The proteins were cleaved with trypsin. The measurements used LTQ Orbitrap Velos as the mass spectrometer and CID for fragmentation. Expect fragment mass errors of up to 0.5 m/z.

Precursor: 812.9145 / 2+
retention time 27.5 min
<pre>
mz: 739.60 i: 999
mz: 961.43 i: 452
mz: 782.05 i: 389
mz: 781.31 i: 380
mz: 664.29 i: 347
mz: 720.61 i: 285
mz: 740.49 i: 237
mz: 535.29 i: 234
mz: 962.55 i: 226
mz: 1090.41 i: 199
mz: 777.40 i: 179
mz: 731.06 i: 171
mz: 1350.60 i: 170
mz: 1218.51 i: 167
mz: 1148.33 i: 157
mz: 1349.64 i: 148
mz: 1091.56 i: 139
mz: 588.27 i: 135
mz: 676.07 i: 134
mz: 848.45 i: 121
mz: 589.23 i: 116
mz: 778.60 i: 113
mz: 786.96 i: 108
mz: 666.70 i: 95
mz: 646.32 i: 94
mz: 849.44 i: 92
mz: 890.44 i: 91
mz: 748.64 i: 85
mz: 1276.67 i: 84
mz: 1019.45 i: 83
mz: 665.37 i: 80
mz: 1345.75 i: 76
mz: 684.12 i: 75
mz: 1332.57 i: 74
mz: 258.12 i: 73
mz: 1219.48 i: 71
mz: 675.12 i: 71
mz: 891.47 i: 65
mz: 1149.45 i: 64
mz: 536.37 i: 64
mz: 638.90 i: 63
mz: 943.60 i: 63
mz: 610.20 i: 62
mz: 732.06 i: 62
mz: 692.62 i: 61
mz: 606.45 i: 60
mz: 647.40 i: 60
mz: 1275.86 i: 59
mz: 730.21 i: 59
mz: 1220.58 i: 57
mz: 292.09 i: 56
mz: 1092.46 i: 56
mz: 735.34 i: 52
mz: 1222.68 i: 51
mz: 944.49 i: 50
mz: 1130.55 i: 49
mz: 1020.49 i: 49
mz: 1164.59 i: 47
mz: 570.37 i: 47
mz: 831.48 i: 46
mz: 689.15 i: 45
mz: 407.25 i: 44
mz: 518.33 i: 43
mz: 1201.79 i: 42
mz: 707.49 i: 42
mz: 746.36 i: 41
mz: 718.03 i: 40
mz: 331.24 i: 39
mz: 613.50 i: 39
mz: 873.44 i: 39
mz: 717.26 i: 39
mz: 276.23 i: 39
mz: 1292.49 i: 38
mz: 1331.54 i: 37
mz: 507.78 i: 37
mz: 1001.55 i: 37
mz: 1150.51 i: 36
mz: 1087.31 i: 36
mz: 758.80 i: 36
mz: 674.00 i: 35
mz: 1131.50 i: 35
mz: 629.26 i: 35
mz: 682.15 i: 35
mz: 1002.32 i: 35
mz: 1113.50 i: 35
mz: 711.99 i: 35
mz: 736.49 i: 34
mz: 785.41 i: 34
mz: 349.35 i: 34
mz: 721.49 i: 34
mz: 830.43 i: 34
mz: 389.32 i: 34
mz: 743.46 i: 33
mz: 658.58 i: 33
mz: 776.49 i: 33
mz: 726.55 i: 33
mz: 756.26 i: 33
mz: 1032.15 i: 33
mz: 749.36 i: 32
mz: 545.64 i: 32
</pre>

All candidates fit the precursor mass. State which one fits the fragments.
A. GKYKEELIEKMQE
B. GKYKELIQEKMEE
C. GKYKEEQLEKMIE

A - GKYKEELIEKMQE.

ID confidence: confident
Labelled peaks:
mz,ion
258.12,y2-H2O
276.23,y2
331.24,b3-H2O
407.25,y3
535.29,y4
536.37,y4 M+1
588.27,b5-H2O
606.45,b5
646.32,y5-H2O
664.29,y5
665.37,y5 M+1
717.26,b6-H2O
720.61,y11(2+)
735.34,b6
739.60,b12(2+)
777.40,y6
830.43,b7-H2O
848.45,b7
873.44,y7-NH3
890.44,y7
891.47,y7 M+1
943.60,b8-H2O
961.43,b8
962.55,b8 M+1
1019.45,y8
1020.49,y8 M+1
1090.41,b9
1091.56,b9 M+1
1130.55,y9-H2O
1148.33,y9
1149.45,y9 M+1
1218.51,b10
1219.48,b10 M+1
1276.67,y10
1331.54,b11-H2O
1332.57,b11-NH3
1349.64,b11